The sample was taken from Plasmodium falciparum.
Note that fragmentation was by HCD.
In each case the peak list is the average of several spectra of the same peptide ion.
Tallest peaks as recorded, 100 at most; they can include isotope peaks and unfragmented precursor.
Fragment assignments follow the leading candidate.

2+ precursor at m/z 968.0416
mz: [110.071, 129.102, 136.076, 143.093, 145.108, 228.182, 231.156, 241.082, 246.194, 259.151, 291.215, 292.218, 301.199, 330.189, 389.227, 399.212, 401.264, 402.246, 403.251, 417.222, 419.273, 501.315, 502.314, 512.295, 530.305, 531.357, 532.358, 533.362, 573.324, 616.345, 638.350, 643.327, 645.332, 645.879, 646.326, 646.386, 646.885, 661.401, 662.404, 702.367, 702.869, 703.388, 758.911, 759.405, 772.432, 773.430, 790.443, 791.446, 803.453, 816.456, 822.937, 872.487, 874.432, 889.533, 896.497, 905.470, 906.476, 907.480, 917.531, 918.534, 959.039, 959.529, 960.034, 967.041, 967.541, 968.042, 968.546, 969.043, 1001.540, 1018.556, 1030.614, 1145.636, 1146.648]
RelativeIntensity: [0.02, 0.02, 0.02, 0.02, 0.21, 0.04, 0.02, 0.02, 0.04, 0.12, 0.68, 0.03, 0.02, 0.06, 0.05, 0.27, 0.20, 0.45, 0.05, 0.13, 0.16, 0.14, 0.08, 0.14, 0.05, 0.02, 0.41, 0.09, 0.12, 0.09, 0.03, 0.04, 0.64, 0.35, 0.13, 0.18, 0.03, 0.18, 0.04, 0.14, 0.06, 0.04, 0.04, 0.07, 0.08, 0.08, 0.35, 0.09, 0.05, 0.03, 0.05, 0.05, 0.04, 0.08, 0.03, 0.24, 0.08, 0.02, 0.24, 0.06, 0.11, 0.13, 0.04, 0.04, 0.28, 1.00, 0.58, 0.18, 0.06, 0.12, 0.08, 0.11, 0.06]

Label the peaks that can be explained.
tag ion 145.108; a(1) 231.156; b(1) 259.151; y(1) 291.215; y(1) isotope 292.218; b(2) 330.189; a(3) 389.227; b(3)-H2O 399.212; y(2)-H2O 401.264; y(2)-NH3 402.246; y(2)-NH3 isotope 403.251; b(3) 417.222; y(2) 419.273; int. LDK[+144.1021] 501.315; a(4) 502.314; b(4)-H2O 512.295; b(4) 530.305; y(3) 532.358; y(3) isotope 533.362; b(8)++ 573.324; int. DK[+144.1021]ID 616.345; b(5) 645.332; y(8)++ 645.879; b(5) isotope 646.326; y(8)++ isotope 646.386; y(8)++ 2nd isotope 646.885; y(4) 661.401; y(4) isotope 662.404; b(10)++ 702.367; b(10)++ isotope 702.869; y(9)++ 703.388; b(11)++ 758.911; b(11)++ isotope 759.405; y(5)-H2O 772.432; y(5)-H2O isotope 773.430; y(5) 790.443; y(5) isotope 791.446; y(11)++ 803.453; b(12)++ 822.937; a(6) 889.533; y(6) 905.470; y(6) isotope 906.476; y(6) 2nd isotope 907.480; b(6) 917.531; b(6) isotope 918.534; prec-H2O++ 959.039; prec-NH3++ 959.529; prec-NH3++ isotope 960.034; prec++ 968.042; prec++ isotope 968.546; prec++ 2nd isotope 969.043; y(7) 1018.556; b(7) 1030.614; b(8) 1145.636; b(8) isotope 1146.648

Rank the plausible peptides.
[+144.1021]-NASLDK[+144.1021]IDEELQK[+144.1021] - very strong

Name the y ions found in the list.
y1, y2, y3, y4, y5, y6, y7, y8, y9 and y11.

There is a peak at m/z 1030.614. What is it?
mz=1030.614; ion=b(7); description=the first 7 residues (NASLDKI), charge 1+

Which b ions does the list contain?
b1, b2, b3, b4, b5, b6, b7, b8, b10, b11 and b12.